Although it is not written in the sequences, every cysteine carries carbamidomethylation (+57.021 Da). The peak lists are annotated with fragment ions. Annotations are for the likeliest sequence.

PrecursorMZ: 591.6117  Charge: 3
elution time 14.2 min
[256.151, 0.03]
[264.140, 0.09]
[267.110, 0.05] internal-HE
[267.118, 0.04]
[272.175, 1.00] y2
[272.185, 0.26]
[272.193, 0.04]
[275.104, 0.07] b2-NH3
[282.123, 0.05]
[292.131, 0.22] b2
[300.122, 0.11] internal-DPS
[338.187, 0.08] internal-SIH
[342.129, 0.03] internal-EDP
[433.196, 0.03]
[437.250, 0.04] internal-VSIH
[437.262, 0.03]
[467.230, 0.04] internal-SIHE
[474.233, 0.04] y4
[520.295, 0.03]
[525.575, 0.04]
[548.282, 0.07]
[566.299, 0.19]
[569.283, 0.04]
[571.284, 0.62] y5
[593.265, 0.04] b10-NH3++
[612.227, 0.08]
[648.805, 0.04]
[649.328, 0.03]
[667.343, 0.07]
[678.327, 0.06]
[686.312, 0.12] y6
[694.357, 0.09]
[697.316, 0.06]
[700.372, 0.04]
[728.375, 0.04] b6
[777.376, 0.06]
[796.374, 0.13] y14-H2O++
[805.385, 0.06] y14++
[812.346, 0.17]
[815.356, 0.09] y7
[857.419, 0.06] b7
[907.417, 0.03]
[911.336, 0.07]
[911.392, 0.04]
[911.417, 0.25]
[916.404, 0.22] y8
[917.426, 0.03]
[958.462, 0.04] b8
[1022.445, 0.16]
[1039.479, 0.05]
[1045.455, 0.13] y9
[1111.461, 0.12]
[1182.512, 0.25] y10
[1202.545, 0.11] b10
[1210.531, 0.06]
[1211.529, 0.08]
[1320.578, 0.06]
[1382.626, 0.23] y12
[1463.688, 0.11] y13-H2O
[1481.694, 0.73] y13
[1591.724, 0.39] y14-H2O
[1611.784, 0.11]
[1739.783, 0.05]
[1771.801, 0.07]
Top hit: YQVSIHETEDPSDPR, very high, 99%
Modified residues: none
Calculated monoisotopic mass: 1771.8013 Da
Mass error: +6.7 ppm
Bonds covered: 11 of 14
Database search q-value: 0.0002
Observed mass: 1771.813 Da
Residues whose order the peaks leave open: S4-I5, S12-D13, P14-R15

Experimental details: The protease here was trypsin. Recorded on timsTOF Pro.